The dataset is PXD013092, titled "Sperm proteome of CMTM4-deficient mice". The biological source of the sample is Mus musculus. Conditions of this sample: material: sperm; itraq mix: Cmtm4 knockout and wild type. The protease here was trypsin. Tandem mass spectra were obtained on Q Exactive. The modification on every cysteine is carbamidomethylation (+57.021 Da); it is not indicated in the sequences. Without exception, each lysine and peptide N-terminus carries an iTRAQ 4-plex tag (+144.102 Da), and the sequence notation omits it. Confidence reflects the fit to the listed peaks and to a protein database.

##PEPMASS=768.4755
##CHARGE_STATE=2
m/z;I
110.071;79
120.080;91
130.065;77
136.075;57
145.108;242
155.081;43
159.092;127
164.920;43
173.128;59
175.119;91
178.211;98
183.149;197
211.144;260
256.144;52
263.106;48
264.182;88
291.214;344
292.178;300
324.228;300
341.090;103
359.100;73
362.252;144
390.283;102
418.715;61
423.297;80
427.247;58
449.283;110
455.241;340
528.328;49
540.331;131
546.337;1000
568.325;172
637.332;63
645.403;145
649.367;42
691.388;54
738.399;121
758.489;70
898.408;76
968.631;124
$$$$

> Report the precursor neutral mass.
1534.936 Da. Working: subtract the proton mass 1.00728 from the m/z, then multiply by 2.

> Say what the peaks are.
291.214: y1 | 362.252: y2 | 449.283: y3 | 546.337: y4 | 645.403: y5 | 758.489: y6 | 968.631: y8 | 292.178: b1 | 455.241: b2 | 568.325: b3 | 528.328: y4-H2O | 264.182: a1 | 427.247: a2 | 540.331: a3 | 183.149: int LP-CO | 211.144: int LP | 324.228: int LPI | 423.297: int PILV | 120.080: immonium F | 136.075: immonium Y | 145.108: tag ion

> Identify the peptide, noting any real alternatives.
FYLPILVPSAK - 99%

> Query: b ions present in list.
b1, b2 and b3.

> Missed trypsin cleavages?
Missed sites: 0.

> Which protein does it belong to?
Glycosyltransferase 8 domain-containing protein 1 (Glt8d1, Q6NSU3), residues 155 to 165.

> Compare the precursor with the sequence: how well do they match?
The theoretical m/z is 768.4756, which gives an error of -0.1 ppm.